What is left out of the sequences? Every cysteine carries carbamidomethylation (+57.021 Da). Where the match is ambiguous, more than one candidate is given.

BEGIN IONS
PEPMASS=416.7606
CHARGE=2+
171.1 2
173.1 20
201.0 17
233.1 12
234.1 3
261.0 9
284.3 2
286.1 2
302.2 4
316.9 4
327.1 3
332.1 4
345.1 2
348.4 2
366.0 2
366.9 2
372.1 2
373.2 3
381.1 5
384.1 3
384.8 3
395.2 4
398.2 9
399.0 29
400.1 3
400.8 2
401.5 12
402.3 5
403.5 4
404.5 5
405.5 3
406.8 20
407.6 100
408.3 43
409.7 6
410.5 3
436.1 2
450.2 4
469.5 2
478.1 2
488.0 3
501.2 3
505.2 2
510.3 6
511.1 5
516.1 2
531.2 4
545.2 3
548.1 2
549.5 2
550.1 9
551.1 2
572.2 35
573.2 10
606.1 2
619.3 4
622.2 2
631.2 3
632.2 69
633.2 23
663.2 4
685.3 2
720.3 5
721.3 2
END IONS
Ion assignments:
* 531.2 = y5
* 632.2 = y6 +T
* 201.0 = b2 +SL
* 302.2 = b3 +T
* 516.1 = b5 +TL
* 173.1 = a2
* 407.6 = precursor-18^2
* 633.2 = y6 M+1
Call: SLTTLGLK
Posterior probability: 95%
Modified residues: none
Matched intensity: 42%
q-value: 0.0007
Observed mass: 831.507 Da
Residues the ladder does not order: S1-L2, T4-L5, G6-K8

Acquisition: The sample comes from Ceratopteris richardii. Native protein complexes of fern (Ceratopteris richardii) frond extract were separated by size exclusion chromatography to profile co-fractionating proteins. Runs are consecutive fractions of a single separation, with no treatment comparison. Experimental condition: run type: fraction series; material: frond extract; extract: native extract, size exclusion chromatography. Digestion enzyme: trypsin. Instrument of acquisition: Orbitrap Fusion. Low-resolution MS/MS; allow 0.5 m/z on fragment masses.